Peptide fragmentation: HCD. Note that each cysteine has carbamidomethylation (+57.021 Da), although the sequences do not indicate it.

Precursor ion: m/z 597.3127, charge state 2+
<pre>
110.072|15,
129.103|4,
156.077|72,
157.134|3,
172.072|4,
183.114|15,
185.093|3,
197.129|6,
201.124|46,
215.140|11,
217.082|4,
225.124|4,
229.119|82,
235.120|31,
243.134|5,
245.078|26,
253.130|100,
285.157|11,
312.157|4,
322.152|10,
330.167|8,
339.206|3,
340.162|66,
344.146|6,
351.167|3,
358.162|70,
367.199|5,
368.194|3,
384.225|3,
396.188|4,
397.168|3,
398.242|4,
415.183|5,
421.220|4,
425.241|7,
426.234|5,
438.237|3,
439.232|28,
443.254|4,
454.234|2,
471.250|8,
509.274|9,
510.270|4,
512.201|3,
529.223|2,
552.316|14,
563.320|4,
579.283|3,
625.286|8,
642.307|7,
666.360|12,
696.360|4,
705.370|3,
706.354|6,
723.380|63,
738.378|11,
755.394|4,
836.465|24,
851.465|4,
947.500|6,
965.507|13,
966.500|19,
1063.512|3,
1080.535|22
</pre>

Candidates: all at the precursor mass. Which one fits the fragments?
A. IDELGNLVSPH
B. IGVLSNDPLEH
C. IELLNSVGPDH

Pick A, IDELGNLVSPH. b and y ions matched: 15 for A, 2 for B and 3 for C.

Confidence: very strong, 99%
Fragment matches: 110.07 (immonium H); 156.08 (y(1)); 172.07 (GN internal); 185.09 (SP internal); 201.12 (a(2)); 215.14 (EL-CO internal); 217.08 (DE-CO internal); 225.12 (EL-H2O internal); 229.12 (b(2)); 235.12 (y(2)-H2O); 243.13 (EL internal); 245.08 (DE internal); 253.13 (y(2)); 285.16 (LGN internal); 322.15 (y(3)-H2O); 330.17 (a(3)); 340.16 (y(3)); 358.16 (b(3)); 384.23 (GNLV internal); 398.24 (LGNL internal); 415.18 (DELG internal); 421.22 (y(4)-H2O); 439.23 (y(4)); 443.25 (a(4)); 471.25 (b(4)); 552.32 (y(5)); 625.29 (b(6)-NH3); 642.31 (b(6)); 666.36 (y(6)); 705.37 (y(7)-H2O); 706.35 (y(7)-NH3); 723.38 (y(7)); 755.39 (b(7)); 836.47 (y(8)); 947.50 (y(9)-H2O); 965.51 (y(9)); 1063.51 (y(10)-NH3); 1080.54 (y(10))